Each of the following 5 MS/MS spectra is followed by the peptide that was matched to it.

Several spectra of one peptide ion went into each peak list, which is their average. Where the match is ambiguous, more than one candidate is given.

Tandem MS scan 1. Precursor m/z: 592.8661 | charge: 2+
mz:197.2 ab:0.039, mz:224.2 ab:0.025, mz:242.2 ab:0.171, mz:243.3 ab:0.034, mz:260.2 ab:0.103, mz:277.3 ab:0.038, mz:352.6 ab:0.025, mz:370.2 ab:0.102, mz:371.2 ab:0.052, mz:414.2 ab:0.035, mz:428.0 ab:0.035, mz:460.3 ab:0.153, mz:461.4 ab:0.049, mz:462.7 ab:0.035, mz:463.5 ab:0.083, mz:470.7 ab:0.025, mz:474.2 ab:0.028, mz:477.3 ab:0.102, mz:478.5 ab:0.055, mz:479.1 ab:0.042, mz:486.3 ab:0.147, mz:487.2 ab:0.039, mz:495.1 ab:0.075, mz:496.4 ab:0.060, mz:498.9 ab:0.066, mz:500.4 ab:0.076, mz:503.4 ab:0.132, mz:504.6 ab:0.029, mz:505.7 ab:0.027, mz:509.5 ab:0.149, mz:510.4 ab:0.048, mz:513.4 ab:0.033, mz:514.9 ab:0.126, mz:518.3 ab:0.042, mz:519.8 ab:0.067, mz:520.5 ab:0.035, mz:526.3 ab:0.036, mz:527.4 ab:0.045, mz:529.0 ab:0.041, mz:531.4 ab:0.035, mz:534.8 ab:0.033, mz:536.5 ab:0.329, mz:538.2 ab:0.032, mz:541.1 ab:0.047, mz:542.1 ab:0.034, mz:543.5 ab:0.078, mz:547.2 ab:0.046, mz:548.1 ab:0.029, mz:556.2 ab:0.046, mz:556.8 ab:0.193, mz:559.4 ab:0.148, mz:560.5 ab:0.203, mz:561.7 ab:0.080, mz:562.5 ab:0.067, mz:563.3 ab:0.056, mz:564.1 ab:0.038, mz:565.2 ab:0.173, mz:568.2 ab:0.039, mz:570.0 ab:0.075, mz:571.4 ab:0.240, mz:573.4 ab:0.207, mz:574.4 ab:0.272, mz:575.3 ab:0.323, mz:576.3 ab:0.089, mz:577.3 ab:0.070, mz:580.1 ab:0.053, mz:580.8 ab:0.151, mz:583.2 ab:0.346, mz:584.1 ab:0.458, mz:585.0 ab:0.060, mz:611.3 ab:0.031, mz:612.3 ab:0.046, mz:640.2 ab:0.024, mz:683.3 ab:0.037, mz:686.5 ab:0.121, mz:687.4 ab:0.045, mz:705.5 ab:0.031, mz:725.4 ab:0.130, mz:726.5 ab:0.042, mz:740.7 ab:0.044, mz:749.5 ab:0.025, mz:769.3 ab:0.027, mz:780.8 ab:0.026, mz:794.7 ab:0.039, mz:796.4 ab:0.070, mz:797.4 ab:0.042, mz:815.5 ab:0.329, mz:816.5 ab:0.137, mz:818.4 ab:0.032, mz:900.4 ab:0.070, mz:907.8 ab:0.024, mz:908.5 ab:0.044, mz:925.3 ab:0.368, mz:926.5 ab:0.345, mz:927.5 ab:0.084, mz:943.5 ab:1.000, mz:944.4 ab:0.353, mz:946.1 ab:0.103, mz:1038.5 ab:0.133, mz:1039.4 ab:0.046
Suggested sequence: IKQEILAELK, probability 99%
Fragment annotation:
224.2 b2-H2O
242.2 b2
260.2 y2
370.2 b3
460.3 y4
461.4 y4 iso1
463.5 b8(2+) or y8-H2O(2+)
536.5 y9(2+)
573.4 y5
584.1 prec-H2O(2+)
612.3 b5
686.5 y6
687.4 y6 iso1
725.4 b6
726.5 b6 iso1
796.4 b7
815.5 y7
816.5 y7 iso1
908.5 b8-NH3
943.5 y8
944.4 y8 iso1
1038.5 b9
1039.4 b9 iso1

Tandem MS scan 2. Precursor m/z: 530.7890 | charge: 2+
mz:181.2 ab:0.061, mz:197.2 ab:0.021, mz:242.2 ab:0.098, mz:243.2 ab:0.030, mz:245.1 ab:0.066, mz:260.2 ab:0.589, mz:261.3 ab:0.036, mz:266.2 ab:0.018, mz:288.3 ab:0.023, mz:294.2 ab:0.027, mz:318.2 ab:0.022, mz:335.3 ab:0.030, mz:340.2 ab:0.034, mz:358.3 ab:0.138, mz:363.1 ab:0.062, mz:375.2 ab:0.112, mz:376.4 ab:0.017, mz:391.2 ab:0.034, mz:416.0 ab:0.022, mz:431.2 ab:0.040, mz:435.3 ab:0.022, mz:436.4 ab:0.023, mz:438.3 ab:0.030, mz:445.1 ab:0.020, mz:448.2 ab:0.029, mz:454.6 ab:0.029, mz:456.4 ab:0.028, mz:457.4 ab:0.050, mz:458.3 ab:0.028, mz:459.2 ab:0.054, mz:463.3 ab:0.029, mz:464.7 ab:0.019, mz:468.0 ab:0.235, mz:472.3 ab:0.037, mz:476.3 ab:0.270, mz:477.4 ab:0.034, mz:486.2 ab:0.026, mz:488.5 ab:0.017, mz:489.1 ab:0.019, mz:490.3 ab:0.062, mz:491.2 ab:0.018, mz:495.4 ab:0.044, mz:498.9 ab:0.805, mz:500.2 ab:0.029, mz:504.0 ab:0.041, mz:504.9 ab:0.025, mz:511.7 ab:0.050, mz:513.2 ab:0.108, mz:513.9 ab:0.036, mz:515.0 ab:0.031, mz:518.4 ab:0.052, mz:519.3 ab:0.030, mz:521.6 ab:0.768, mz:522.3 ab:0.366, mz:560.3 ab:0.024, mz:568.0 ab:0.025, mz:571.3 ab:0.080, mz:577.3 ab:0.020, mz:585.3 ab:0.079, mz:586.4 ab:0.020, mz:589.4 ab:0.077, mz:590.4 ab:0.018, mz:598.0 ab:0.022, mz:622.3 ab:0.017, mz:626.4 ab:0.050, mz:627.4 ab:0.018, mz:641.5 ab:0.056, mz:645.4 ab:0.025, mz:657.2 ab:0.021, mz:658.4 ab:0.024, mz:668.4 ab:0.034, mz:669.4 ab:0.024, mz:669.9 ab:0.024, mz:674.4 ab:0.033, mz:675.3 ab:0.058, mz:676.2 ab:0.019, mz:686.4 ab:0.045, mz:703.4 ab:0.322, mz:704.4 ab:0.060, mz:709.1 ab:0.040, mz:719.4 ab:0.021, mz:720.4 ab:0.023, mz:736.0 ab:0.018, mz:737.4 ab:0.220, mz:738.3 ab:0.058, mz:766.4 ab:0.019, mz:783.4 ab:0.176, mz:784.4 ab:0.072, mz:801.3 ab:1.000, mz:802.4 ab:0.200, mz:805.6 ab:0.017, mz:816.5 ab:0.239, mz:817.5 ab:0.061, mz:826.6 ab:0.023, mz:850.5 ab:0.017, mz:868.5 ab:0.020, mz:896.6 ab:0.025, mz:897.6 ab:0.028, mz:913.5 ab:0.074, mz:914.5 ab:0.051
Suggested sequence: M[Oxidation]PINITDLK, probability 99%
Fragment annotation:
242.2 y2-H2O
245.1 b2
260.2 y2
340.2 b3-H2O
358.3 b3 or y3-NH3
375.2 y3
376.4 y3 iso1
459.2 y4-NH3
472.3 b4
476.3 y4
477.4 y4 iso1
521.6 prec-H2O(2+)
571.3 y5-H2O
585.3 b5
586.4 b5 iso1
589.4 y5
590.4 y5 iso1
668.4 b6-H2O
703.4 y6
704.4 y6 iso1
783.4 b7-H2O
801.3 b7
802.4 b7 iso1
816.5 y7
817.5 y7 iso1
913.5 y8

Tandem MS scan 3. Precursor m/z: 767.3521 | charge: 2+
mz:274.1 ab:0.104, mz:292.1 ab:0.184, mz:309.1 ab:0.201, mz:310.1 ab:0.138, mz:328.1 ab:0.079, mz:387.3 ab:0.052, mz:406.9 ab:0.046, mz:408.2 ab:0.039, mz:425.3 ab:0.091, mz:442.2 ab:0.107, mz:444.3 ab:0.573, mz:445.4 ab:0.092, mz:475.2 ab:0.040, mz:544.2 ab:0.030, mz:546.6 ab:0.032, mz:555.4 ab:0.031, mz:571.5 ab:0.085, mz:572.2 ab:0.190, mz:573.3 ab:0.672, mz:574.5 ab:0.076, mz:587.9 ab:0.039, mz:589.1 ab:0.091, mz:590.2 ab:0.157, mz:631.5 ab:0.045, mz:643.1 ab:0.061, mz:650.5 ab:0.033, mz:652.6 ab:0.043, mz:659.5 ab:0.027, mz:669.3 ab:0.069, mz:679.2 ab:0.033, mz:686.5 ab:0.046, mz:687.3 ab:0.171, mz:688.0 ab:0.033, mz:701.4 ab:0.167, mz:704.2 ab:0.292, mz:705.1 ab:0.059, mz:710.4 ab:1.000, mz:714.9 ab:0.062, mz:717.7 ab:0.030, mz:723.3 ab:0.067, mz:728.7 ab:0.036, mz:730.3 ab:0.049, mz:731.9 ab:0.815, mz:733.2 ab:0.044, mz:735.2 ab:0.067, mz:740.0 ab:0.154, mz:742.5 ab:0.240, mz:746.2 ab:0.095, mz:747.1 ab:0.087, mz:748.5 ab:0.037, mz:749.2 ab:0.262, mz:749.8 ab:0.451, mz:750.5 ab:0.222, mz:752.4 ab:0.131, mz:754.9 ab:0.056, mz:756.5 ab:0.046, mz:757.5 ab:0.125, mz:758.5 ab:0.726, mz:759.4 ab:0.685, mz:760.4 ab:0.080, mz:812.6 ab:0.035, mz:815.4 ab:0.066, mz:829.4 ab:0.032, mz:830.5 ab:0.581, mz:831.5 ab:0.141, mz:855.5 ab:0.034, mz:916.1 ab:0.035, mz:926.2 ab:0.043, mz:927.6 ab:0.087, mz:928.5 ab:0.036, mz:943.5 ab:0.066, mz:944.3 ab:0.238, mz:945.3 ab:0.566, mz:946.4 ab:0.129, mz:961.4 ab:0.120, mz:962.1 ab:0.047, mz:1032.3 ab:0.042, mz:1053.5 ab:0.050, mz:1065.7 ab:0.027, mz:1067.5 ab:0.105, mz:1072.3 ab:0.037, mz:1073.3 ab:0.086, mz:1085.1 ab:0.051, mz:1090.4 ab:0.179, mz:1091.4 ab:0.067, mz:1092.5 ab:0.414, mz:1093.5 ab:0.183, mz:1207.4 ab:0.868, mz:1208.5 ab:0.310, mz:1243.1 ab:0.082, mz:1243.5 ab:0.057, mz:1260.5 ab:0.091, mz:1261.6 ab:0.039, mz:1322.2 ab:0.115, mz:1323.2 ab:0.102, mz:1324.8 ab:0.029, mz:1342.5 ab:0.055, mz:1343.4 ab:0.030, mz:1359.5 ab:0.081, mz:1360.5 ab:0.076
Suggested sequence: NPDDFDAWEGLVR, probability 99%
Fragment annotation:
274.1 y2
309.1 b3-H2O
387.3 y3
442.2 b4
444.3 y4
445.4 y4 iso1
572.2 b5-NH3
573.3 y5
589.1 b5
701.4 y12-H2O(2+)
704.2 b6
705.1 b6 iso1
710.4 y12(2+)
758.5 prec-H2O(2+)
759.4 y6
760.4 y6 iso1
830.5 y7
831.5 y7 iso1
944.3 b8-NH3
945.3 y8
946.4 y8 iso1
961.4 b8
1072.3 b9-H2O
1073.3 b9-NH3
1090.4 b9
1091.4 b9 iso1
1092.5 y9
1093.5 y9 iso1
1207.4 y10
1208.5 y10 iso1
1243.5 b11-NH3
1260.5 b11
1261.6 b11 iso1
1342.5 b12-NH3
1343.4 b12-NH3 iso1
1359.5 b12
1360.5 b12 iso1

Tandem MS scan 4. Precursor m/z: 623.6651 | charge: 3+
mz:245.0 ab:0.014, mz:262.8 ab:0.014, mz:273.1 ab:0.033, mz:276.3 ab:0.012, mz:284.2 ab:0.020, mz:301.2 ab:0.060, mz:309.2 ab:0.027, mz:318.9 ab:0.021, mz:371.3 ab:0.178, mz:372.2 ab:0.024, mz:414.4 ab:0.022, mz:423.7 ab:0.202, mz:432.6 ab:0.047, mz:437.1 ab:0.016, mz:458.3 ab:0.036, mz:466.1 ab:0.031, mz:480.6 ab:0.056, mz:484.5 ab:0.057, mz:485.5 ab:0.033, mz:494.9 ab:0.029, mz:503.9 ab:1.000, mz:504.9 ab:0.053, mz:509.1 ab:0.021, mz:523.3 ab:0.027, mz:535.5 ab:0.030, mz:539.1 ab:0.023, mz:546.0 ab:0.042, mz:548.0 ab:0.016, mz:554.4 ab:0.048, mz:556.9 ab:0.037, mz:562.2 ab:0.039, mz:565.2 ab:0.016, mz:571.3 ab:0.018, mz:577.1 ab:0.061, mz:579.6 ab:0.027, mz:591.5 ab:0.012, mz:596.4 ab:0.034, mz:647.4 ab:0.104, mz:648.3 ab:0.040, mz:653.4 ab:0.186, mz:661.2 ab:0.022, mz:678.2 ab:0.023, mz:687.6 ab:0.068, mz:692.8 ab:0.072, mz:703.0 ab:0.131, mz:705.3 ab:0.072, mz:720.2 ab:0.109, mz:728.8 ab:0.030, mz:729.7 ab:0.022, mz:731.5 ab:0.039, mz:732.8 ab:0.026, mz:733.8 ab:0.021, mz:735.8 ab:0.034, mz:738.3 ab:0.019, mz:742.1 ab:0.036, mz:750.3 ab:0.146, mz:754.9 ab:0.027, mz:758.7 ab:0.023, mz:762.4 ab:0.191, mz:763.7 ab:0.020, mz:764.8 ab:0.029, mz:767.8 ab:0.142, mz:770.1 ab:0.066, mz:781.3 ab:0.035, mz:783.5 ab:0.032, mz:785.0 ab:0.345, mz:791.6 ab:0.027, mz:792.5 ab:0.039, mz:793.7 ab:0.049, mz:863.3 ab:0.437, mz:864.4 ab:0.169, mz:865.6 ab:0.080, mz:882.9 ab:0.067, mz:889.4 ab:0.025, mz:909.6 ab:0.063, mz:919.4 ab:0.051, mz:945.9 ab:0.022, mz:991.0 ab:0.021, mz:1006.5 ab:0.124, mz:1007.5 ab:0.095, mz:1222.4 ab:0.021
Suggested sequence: NWIQHLAPFDYLPVR, probability 99%
Fragment annotation:
273.1 a2
301.2 b2
371.3 y3
372.2 y3 iso1
423.7 b7-NH3(2+) or b7-H2O(2+)
484.5 y4
503.9 y8(2+)
554.4 b9(2+)
647.4 y5
648.3 y5 iso1
750.3 b12(2+)
762.4 y6
785.0 y13(2+)
792.5 b6
863.3 b7
864.4 b7 iso1
909.6 y7
1006.5 y8
1007.5 y8 iso1

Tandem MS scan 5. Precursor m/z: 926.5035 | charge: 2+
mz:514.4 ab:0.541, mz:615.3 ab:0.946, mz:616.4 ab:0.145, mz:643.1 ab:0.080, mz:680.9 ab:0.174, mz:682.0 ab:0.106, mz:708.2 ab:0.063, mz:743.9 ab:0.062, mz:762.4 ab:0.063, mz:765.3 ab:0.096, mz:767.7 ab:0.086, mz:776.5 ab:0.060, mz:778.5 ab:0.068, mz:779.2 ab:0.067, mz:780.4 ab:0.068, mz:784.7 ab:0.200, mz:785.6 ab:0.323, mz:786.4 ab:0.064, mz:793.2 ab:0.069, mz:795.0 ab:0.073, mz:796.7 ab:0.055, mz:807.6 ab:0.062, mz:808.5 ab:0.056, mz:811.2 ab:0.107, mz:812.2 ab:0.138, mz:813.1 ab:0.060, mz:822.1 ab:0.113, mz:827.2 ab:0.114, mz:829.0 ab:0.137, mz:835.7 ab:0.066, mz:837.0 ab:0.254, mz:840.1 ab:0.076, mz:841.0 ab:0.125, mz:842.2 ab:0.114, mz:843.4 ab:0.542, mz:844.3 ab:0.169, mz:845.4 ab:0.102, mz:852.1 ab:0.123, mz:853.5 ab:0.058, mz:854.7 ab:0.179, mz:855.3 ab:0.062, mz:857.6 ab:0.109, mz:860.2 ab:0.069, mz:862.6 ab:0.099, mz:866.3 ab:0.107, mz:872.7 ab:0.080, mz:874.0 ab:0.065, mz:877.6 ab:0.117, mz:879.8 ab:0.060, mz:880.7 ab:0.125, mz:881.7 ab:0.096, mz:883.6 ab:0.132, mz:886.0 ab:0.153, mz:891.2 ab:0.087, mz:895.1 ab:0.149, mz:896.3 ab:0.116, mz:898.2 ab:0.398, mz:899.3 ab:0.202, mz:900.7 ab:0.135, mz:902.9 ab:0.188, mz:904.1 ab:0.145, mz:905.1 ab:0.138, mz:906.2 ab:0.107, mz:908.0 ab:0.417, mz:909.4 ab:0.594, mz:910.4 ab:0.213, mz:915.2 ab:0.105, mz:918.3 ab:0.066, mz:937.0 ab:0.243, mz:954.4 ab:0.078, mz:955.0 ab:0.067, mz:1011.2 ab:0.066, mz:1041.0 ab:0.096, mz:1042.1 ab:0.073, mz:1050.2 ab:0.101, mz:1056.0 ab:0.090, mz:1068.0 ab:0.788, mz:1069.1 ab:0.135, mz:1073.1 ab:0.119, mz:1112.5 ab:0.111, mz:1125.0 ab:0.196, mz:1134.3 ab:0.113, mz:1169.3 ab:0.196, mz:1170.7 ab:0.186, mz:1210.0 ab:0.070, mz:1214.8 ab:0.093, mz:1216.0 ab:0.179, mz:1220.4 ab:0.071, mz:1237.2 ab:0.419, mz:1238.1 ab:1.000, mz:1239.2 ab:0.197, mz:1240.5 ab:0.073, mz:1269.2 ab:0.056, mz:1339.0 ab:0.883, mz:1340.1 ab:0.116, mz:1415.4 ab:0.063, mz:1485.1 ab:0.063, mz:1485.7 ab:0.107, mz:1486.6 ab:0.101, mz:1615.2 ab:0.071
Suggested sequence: Q[Gln->pyro-Glu]VLNNGMTLLGLTPLER, probability 98%
Fragment annotation:
514.4 y4
615.3 y5
616.4 y5 iso1
708.2 y13(2+)
765.3 y14(2+)
785.6 y7
786.4 y7 iso1
880.7 y8-H2O
1339.0 b13
1340.1 b13 iso1

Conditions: The sample was sourced from Schizosaccharomyces pombe. Fragment ions were generated by CID. Fragment tolerance: 0.5 m/z.